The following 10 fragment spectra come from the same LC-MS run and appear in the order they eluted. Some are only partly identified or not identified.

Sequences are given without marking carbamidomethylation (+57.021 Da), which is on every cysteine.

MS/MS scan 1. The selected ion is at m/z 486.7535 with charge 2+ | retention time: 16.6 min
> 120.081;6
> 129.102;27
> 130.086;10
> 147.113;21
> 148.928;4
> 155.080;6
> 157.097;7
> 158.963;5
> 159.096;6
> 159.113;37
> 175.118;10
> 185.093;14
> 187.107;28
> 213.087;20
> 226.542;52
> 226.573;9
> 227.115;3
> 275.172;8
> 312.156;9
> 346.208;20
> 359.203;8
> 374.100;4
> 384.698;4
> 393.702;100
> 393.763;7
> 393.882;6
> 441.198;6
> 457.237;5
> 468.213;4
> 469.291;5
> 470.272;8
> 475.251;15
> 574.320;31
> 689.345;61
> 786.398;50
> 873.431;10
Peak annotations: 147.113: y(1), 275.172: y(3), 346.208: y(4), 475.251: y(5), 574.320: y(6), 689.345: y(7), 786.398: y(8), 393.702: y(8)^2+, 873.431: y(9), 187.107: b(2), 129.102: y(1)-18, 130.086: y(1)-17, 457.237: y(5)-18, 384.698: y(8)-18^2+, 159.113: a(2), 157.097: int. SP-28, 185.093: int. SP, 213.087: int. PD, 312.156: int. PDV, 441.198: int. PDVE
Candidate sequences:
1. VSPDVEAGAK (confident, 99%)
Monoisotopic mass: 971.4924 Da
Matched intensity: 77%

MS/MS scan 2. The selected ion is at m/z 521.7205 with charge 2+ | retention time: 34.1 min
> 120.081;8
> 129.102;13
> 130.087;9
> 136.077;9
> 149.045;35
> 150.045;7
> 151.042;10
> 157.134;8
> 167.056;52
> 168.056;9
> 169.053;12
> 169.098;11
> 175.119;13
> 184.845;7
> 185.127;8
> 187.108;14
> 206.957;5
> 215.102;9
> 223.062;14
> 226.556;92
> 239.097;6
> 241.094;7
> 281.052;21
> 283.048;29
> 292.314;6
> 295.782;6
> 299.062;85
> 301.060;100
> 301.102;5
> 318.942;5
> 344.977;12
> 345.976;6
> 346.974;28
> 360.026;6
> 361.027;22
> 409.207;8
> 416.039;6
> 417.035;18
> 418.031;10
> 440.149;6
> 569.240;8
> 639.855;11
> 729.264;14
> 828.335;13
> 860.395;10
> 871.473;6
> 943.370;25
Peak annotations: 409.207: y(3), 569.240: y(4), 729.264: y(5), 828.335: y(6), 943.370: y(7), 215.102: b(2), 129.102: y(1)-18, 130.087: y(1)-17, 187.108: a(2), 120.081: imm. F
Candidate sequences:
1. VDVCCFDK (probable, 90%)
Monoisotopic mass: 1041.4260 Da
Matched intensity: 15%

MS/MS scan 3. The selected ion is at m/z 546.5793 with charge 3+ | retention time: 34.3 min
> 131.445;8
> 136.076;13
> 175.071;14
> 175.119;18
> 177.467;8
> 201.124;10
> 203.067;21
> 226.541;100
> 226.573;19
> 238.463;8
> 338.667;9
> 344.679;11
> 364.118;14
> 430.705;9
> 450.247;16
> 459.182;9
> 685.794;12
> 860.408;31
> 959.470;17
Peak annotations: 175.119: y(1), 450.247: y(3), 344.679: y(5)^2+, 860.408: y(7), 430.705: y(7)^2+, 959.470: y(8), 203.067: b(2), 175.071: a(2), 364.118: int. SEM(+15.99)
Candidate sequences:
1. SDLSEM(+15.99)VGDTHFQR (probable, 90%)
Monoisotopic mass: 1636.7151 Da
Matched intensity: 43%

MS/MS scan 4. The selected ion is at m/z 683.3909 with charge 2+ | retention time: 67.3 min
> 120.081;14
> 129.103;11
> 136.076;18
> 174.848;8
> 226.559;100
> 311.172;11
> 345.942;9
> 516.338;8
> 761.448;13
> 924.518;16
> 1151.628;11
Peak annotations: 761.448: y(7), 924.518: y(8), 1151.628: y(10), 311.172: b(3)-18, 136.076: imm. Y
Candidate sequences:
1. ITNLYLTATSLR (probable, 90%)
Monoisotopic mass: 1364.7664 Da
Matched intensity: 32%

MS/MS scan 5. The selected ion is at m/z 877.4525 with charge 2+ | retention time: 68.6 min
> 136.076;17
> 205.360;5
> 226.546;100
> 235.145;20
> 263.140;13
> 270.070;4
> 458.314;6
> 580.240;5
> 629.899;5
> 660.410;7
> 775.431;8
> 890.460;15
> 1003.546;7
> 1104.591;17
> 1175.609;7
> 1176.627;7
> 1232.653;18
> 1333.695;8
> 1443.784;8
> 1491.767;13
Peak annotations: 458.314: y(4), 660.410: y(6), 775.431: y(7), 890.460: y(8), 1003.546: y(9), 1104.591: y(10), 1232.653: y(12), 1333.695: y(13), 1491.767: y(15), 263.140: b(2), 235.145: a(2), 136.076: imm. Y
Candidate sequences:
1. YVSATGATLDDTTGLLR (confident, 99%)
Monoisotopic mass: 1752.8894 Da
Matched intensity: 51%

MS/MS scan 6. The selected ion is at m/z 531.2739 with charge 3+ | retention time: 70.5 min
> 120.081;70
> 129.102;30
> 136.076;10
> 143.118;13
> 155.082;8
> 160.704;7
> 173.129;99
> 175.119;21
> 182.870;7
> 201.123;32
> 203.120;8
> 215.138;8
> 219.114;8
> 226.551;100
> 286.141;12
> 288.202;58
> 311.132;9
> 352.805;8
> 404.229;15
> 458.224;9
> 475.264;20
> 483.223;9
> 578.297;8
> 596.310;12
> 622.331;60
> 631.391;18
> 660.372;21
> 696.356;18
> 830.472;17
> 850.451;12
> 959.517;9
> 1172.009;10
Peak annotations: 175.119: y(1), 404.229: y(3), 475.264: y(4), 622.331: y(5), 850.451: y(7), 696.356: y(12)^2+, 311.132: b(3)-18, 483.223: b(5)-18, 596.310: b(6)-18, 458.224: int. TLQD, 120.081: imm. F
Candidate sequences:
1. EAQATLQDIFATQR (probable, 90%)
Monoisotopic mass: 1590.8002 Da
Matched intensity: 34%

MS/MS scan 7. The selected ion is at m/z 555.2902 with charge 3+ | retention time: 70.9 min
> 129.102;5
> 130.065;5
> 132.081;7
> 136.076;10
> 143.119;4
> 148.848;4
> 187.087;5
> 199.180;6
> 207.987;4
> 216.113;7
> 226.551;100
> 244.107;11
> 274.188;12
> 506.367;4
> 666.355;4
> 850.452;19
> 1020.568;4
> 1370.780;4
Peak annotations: 274.188: y(2), 850.452: y(7), 1020.568: y(9), 244.107: b(2), 216.113: a(2)
Candidate sequences:
1. GWESLAGLPHINDVR (probable, 90%)
Monoisotopic mass: 1662.8478 Da
Matched intensity: 25%

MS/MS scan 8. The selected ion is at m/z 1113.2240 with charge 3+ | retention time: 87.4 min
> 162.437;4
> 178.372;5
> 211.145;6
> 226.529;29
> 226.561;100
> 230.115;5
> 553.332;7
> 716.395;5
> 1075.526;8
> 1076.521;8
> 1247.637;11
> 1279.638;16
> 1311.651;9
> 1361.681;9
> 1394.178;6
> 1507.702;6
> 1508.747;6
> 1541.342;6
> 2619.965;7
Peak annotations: 1311.651: y(24)^2+, 1507.702: y(27)^2+, 1075.526: y(29)^3+, 211.145: b(2), 553.332: b(5), 716.395: b(6), 1279.638: y(24)-64^2+
Candidate sequences:
1. LPITQYPLAYVNEVAM(+15.99)TDM(+15.99)SLRPSATNPGR (possible, 60%)

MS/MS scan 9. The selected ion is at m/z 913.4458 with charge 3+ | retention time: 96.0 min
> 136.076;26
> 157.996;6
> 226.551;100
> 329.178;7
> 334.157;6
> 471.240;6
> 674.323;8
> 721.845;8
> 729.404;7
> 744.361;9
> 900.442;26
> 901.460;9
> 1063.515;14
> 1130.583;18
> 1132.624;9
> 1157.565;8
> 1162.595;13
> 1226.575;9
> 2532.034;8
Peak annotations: 744.361: y(6), 900.442: y(8), 1063.515: y(9), 1226.575: y(10), 471.240: b(4), 1157.565: b(11), 136.076: imm. Y
Candidate sequences:
1. ILDELTGVDNSVNAAYYGVAAEYYK (probable, 90%)
Monoisotopic mass: 2737.3123 Da
Matched intensity: 33%

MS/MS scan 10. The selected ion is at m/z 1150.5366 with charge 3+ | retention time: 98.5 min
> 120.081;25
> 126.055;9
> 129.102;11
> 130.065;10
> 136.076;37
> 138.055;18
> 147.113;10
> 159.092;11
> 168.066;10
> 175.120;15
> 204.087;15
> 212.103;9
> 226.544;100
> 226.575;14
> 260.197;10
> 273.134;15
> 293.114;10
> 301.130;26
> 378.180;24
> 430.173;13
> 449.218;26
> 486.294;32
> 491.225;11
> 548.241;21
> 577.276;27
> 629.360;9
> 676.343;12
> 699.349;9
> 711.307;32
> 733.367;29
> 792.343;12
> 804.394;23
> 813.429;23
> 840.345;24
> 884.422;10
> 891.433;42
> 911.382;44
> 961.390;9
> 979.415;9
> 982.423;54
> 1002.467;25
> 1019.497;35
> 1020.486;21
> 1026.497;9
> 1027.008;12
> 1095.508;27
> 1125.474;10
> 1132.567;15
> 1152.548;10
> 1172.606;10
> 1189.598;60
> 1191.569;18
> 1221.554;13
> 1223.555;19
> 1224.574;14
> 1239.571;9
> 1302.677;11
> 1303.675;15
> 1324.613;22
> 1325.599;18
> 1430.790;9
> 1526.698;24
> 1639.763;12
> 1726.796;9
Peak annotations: 147.113: y(1), 378.180: y(3), 449.218: y(4), 577.276: y(5), 676.343: y(6), 733.367: y(7), 804.394: y(8), 891.433: y(9), 1019.497: y(10), 1132.567: y(11), 1189.598: y(12), 1302.677: y(13), 301.130: b(2), 430.173: b(3), 792.343: b(7), 1125.474: b(10), 1325.599: b(12), 129.102: y(1)-18, 1002.467: y(10)-17, 273.134: a(2), 120.081: imm. F, 136.076: imm. Y, 159.092: imm. W, 1303.675: y(13) M+1
Candidate sequences:
1. NWEGFGTDAFLSGEAAYETTLGIQSAGVQACAK (confident, 99%)
Monoisotopic mass: 3448.5881 Da
Matched intensity: 41%

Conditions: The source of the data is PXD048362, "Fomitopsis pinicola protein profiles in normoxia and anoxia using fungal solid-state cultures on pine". The sample analysed here came from Fomitopsis pinicola. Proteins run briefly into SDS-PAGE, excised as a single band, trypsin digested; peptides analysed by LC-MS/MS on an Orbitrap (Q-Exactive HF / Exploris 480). Protein digestion was performed with trypsin. Instrument = Orbitrap Exploris 480.